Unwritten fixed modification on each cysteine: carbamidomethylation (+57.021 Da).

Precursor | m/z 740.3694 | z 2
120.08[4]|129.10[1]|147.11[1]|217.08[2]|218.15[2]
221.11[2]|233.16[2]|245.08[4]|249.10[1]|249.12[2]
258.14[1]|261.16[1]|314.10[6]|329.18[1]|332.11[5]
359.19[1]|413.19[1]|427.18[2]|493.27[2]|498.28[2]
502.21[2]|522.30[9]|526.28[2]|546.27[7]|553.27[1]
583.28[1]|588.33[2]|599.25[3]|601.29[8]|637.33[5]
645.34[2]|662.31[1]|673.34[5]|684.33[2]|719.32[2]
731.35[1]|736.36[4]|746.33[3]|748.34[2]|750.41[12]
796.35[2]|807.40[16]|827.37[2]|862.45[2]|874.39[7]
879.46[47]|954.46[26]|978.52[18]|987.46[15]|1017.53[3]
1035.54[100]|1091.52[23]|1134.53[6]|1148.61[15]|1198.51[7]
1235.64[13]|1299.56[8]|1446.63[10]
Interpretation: DESLGVELDSFLR
Est. probability: 99%
PTMs: none | Backbone bonds with an ion: 8 of 12 | Source protein: Starch synthase, chloroplastic/amyloplastic (PPAR00522_LOCUS4721, A0A7S0USV1) | Residues: 362-374 | Observed mass: 1478.724 Da | Stretches of unproven order: D1-E2, S10-R13
Fragment assignments: 120.08 = imm(F), 217.08 = a2, 233.16 = internal FL-CO, 245.08 = b2, 258.14 = internal SLG, 261.16 = internal FL, 314.10 = b3-H2O, 332.11 = b3, 427.18 = b4-H2O, 502.21 = b5, 522.30 = y4, 583.28 = b6-H2O, 601.29 = b6, 637.33 = y5, 731.35 = parent-H2O^2, 750.41 = y6, 879.46 = y7, 978.52 = y8, 1017.53 = y9-H2O, 1035.54 = y9, 1148.61 = y10, 1235.64 = y11

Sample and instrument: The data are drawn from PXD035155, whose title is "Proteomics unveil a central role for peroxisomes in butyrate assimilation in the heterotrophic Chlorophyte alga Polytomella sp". This sample is of Polytomella sp. SAG 198.80 origin. The sample: strain: SAG 198.80; material: cells; medium: HAP medium with acetate (1 gC/L); time: exponential growth phase. Protease: trypsin. Note that the instrument was Q Exactive HF.